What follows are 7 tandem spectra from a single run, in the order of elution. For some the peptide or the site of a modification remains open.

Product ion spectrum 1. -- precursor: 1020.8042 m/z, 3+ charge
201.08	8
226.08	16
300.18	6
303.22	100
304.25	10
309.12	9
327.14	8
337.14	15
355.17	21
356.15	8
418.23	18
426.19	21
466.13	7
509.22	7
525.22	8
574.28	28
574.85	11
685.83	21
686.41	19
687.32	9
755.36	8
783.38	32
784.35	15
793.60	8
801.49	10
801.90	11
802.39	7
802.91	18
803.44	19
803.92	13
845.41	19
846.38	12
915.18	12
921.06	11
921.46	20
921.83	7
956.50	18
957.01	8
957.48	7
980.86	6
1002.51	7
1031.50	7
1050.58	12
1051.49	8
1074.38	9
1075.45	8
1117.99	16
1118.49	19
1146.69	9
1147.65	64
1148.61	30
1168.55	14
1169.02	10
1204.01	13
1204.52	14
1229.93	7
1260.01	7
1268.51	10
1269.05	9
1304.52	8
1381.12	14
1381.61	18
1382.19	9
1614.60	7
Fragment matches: {"b3": 300.18, "y2": 303.22, "y3": 418.23, "a5": 426.19, "b6": 525.22, "y10^2+": 574.28, "y5": 686.41, "y5 iso1": 687.32, "y6": 783.38, "y6 iso1": 784.35, "y27^3+": 921.46, "y18^2+": 980.86, "y9": 1050.58, "y9 iso1": 1051.49, "y20^2+": 1074.38, "y21^2+": 1118.49, "y10": 1147.65, "y10 iso1": 1148.61, "y22^2+": 1168.55, "y23^2+": 1204.52, "y24^2+": 1268.51, "y25^2+": 1304.52, "y27^2+": 1381.61}
ID: VAEPGAEATSSTGEESGSEHPPAVPMHN(+0.98)KR 85%
PTMs: deamidation on N28
Precursor mass error: +0.6 ppm
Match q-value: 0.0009
Taxon: Homo sapiens

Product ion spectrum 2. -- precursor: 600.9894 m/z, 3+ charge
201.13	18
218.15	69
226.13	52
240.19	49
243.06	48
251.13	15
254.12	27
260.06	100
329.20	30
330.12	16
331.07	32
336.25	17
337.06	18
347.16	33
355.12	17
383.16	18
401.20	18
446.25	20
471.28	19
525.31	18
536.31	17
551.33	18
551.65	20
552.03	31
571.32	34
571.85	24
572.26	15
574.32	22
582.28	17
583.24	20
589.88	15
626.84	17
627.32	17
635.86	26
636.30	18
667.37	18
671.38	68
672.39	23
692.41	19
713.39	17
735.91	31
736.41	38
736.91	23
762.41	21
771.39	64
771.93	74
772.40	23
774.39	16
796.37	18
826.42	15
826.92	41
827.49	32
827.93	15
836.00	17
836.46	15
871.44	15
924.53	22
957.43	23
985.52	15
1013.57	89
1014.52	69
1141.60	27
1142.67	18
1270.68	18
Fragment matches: {"y2-17": 201.13, "y2": 218.15, "b2-17": 243.06, "b2": 260.06, "b3": 331.07, "y6^2+": 336.25, "y3": 347.16, "b4-17": 401.20, "y4": 446.25, "y11^2+": 571.32, "y5": 574.32, "y12-18^2+": 626.84, "y12^2+": 635.86, "y6": 671.38, "y6 iso1": 672.39, "y13^2+": 692.41, "y14^2+": 736.41, "y15-18^2+": 762.41, "y15^2+": 771.39, "y16-18^2+": 826.42, "y10": 1013.57, "y10 iso1": 1014.52, "y11": 1141.60, "y11 iso1": 1142.67, "y12": 1270.68}
ID: MQASIEKGGS(+27.99)LPKVEAK 65%; MQASIEK(+27.99)GGSLPKVEAK 10%

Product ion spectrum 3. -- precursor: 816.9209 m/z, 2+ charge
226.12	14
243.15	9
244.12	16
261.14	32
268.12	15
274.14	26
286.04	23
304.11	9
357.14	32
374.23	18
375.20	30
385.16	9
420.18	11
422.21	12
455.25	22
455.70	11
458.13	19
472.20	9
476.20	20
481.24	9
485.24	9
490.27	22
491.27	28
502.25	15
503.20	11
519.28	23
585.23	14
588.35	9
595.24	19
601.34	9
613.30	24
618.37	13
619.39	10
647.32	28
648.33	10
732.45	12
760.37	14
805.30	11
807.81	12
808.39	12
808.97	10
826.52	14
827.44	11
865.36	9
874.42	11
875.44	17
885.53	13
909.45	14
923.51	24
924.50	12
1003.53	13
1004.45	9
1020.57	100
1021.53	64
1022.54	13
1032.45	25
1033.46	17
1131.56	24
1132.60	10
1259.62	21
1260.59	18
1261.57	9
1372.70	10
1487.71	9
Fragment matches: {"y2-18": 243.15, "y2-17": 244.12, "y2": 261.14, "b3-18": 286.04, "b3": 304.11, "b4-18": 357.14, "y3": 374.23, "b4": 375.20, "b5-18": 458.13, "b5": 476.20, "b10^2+": 481.24, "y4-17": 485.24, "y4": 502.25, "a6": 585.23, "b6-18": 595.24, "y5": 601.34, "b6": 613.30, "prec-18^2+": 807.81, "y8": 826.52, "y9": 923.51, "y9 iso1": 924.50, "y10-17": 1003.53, "y10-17 iso1": 1004.45, "y10": 1020.57, "y10 iso1": 1021.53, "b11": 1032.45, "b11 iso1": 1033.46, "b12": 1131.56, "b12 iso1": 1132.60, "b13": 1259.62, "b13 iso1": 1260.59, "b14": 1372.70}
ID: (+27.99)-SSTATHPPGPAVQLNK 80%

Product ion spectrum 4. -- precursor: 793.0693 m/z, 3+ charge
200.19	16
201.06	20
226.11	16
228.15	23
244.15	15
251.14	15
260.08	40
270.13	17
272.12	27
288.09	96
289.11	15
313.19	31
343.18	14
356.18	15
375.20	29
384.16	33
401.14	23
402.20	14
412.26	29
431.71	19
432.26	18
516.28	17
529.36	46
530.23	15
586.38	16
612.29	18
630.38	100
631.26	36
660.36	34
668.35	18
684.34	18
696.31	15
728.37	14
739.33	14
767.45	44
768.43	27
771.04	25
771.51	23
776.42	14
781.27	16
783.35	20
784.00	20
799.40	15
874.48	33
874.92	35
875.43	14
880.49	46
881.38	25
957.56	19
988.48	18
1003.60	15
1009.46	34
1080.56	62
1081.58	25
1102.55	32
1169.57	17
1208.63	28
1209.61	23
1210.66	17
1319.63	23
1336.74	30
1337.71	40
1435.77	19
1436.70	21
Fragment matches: {"a2": 260.08, "b2-18": 270.13, "y2": 272.12, "b2": 288.09, "b3-17 or y7^2+": 384.16, "b3": 401.14, "b4": 516.28, "y5": 529.36, "y5 iso1": 530.23, "b5-18 or y6-18": 612.29, "y6": 630.38, "y6 iso1": 631.26, "y7": 767.45, "y7 iso1": 768.43, "y16^2+ or b15^2+": 874.48, "y8": 880.49, "y8 iso1": 881.38, "y9": 1009.46, "y10": 1080.56, "y10 iso1": 1081.58, "b10": 1169.57, "y11": 1208.63, "y11 iso1": 1209.61, "y12-17": 1319.63, "y12": 1336.74, "y13": 1435.77}
ID: (+27.99)-MQLDNPSKVQQAELHTGSLPR 80%

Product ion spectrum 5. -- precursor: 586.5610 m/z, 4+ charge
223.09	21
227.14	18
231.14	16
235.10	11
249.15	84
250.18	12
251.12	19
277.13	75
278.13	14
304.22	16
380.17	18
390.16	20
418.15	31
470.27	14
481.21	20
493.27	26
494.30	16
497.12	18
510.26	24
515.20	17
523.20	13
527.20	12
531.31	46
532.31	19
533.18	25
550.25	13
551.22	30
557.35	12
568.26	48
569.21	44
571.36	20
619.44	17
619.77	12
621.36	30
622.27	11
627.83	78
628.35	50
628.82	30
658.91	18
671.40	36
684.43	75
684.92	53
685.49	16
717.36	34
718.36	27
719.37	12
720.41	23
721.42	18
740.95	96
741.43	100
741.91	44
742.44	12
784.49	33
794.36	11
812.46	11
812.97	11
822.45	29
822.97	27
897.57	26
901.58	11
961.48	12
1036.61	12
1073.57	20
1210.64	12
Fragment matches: {"a2": 223.09, "b2": 251.12, "y2": 304.22, "b3": 380.17, "y3": 418.15, "b4": 493.27, "y4": 531.31, "y4 iso1": 532.31, "b5": 621.36, "b5 iso1": 622.27, "y5": 717.36, "b6": 720.41, "y14^2+ or y6-18": 812.46, "y7": 901.58, "y9": 1073.57, "y10": 1210.64}
ID: HIEIQVLGDKHGN(+0.98)ALWLNER 80%; HIEIQVLGDKHGNALWLN(+0.98)ER 10%
Taxon: Homo sapiens

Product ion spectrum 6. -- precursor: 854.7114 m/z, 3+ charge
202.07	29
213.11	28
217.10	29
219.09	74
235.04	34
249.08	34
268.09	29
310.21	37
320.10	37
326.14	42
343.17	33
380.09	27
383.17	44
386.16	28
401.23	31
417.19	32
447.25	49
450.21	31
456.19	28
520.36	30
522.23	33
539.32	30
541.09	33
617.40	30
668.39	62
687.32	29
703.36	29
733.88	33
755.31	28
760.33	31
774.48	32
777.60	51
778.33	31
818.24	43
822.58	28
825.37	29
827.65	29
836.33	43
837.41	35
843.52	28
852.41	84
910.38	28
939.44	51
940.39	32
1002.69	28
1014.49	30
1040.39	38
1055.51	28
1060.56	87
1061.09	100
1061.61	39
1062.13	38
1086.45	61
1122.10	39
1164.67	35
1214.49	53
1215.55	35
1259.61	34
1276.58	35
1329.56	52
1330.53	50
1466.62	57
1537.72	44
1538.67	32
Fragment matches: {"b2-17": 202.07, "b2": 219.09, "b3": 320.10, "b4-18": 417.19, "b11^2+": 617.40, "y13^2+": 733.88, "y7": 755.31, "y8": 852.41, "y9": 939.44, "y19-18^2+": 1055.51, "y10": 1086.45, "y20^2+": 1122.10, "y11": 1214.49, "y11 iso1": 1215.55, "y12": 1329.56, "y12 iso1": 1330.53, "y13": 1466.62, "y14": 1537.72, "y14 iso1": 1538.67}
ID: AM(+15.99)TDTFTLQAHDQFSPFSS(+27.99)SSGR 20%; AM(+15.99)TDTFTLQAHDQFSPFS(+27.99)SSSGR 20%; AM(+15.99)TDTFTLQAHDQFSPFSSS(+27.99)SGR 20%; AM(+15.99)TDTFTLQAHDQFSPFSSSS(+27.99)GR 20%
Taxon: Homo sapiens

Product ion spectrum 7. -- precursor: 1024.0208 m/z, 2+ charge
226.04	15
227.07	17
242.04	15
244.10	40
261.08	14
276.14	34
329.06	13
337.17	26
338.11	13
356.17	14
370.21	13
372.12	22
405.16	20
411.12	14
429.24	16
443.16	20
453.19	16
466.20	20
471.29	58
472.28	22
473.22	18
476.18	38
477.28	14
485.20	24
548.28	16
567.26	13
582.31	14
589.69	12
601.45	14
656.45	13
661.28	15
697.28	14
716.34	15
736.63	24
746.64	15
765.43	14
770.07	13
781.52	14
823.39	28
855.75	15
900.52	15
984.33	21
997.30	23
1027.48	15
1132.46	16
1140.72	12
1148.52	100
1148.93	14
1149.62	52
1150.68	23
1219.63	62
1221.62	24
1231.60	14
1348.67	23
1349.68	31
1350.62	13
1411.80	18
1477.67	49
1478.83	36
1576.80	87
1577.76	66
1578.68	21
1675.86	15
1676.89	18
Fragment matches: {"b2-18": 226.04, "b2-17": 227.07, "b2": 244.10, "y2": 276.14, "b3": 372.12, "y3": 405.16, "a4": 443.16, "b4-18": 453.19, "b4": 471.29, "b4 iso1": 472.28, "y4": 476.18, "y4 iso1": 477.28, "y11-18^2+": 601.45, "y10": 1148.52, "y11": 1219.63, "y12": 1348.67, "y13": 1477.67, "y13 iso1": 1478.83, "y14": 1576.80, "y14 iso1": 1577.76, "y15": 1675.86, "y15 iso1": 1676.89}
ID: N(+0.98)QKVVEEAPSIFLDAETR 65%; NQ(+0.98)KVVEEAPSIFLDAETR 30%
Taxon: Homo sapiens

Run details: This one is from Homo sapiens. Proximity labeling with split TurboID in HEK293A cells co-transfected with NTD-RRP1B and CTD-PP1g, labeled with biotin for 4 h, to identify proteins near the RRP1B–PP1γ complex. Biotinylated proteins were affinity-purified and either digested on-bead or separated by SDS-PAGE. Sample details: strain: HEK293A; material: cells; genotype: co-transfected NTD-RRP1B and CTD-PP1g split TurboID; treatment: biotin labeling; time: 4 h biotin labeling; extract: streptavidin affinity purification, on-bead digestion. The enzyme used for digestion was trypsin. How were the spectra acquired? On LTQ Orbitrap, using HCD. Low-resolution MS/MS; allow 0.5 m/z on fragment masses.